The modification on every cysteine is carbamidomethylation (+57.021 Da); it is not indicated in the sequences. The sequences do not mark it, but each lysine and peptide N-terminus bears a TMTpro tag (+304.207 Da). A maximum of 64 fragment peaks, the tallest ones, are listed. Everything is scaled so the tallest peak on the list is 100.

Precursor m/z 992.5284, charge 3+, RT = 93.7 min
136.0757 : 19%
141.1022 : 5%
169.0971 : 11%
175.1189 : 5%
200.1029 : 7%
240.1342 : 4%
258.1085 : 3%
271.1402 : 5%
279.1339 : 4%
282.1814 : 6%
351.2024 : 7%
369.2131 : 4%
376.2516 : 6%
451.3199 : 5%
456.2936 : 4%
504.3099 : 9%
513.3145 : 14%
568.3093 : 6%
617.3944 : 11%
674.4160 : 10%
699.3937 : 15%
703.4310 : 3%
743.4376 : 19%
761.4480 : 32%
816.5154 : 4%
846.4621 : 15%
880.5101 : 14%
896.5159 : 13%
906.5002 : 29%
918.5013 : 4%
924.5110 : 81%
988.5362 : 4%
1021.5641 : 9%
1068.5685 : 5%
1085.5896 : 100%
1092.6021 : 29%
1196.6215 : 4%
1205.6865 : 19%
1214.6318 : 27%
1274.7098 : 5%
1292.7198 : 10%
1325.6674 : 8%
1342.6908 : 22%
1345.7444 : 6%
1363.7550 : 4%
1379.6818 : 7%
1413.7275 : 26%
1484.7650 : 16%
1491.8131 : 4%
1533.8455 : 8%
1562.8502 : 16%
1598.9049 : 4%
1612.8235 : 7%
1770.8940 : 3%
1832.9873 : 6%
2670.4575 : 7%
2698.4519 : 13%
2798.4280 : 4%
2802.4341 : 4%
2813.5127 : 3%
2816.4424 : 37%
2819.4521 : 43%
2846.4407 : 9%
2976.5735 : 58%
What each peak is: 136.08 -> imm Y, 141.10 -> int PA-CO, 169.10 -> int PA, 175.12 -> y1, 200.10 -> int AQ, 240.13 -> int PAA, 258.11 -> int QE, 271.14 -> int AQA, 282.18 -> int PAL, 369.21 -> int PALS, 376.25 -> b1, 456.29 -> y4, 504.31 -> b2, 513.31 -> y5, 568.31 -> int PALSAQ, 617.39 -> b3, 674.42 -> b4, 699.39 -> y6, 743.44 -> b5-H2O, 761.45 -> b5, 846.46 -> y7, 896.52 -> a6, 906.50 -> b6-H2O, 924.51 -> b6, 988.54 -> y9, 1021.56 -> b7, 1068.57 -> y10-NH3, 1085.59 -> y10, 1092.60 -> b8, 1196.62 -> y11-H2O, 1205.69 -> b9, 1214.63 -> y11, 1274.71 -> b10-H2O, 1292.72 -> b10, 1325.67 -> y12-NH3, 1342.69 -> y12, 1345.74 -> b11-H2O, 1363.76 -> b11, 1413.73 -> y13, 1484.77 -> y14, 1491.81 -> b12, 1562.85 -> b13, 1612.82 -> y15, 1770.89 -> y17
Candidate: AQLGSYPALSAQAAQEPAAFWGPLAR
Chance of being right: 0.99
Modifications: only the fixed ones
Formula: C130[13C]7H208N34[15N]2O38
Calculated mass: 2974.5626 Da
Mass error: +0.3 ppm
Cleavages seen: 22 of 25
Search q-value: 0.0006
Precursor neutral mass: 2974.563 Da
Termini: one end was not made by the enzyme
Order not fixed by the main ion series: P23-A25

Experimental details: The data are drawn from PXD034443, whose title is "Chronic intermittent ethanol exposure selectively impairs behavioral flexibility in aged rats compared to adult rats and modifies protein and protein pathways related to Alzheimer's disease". Species sampled: Rattus norvegicus. Digestion protease: trypsin. The instrument was Q Exactive HF.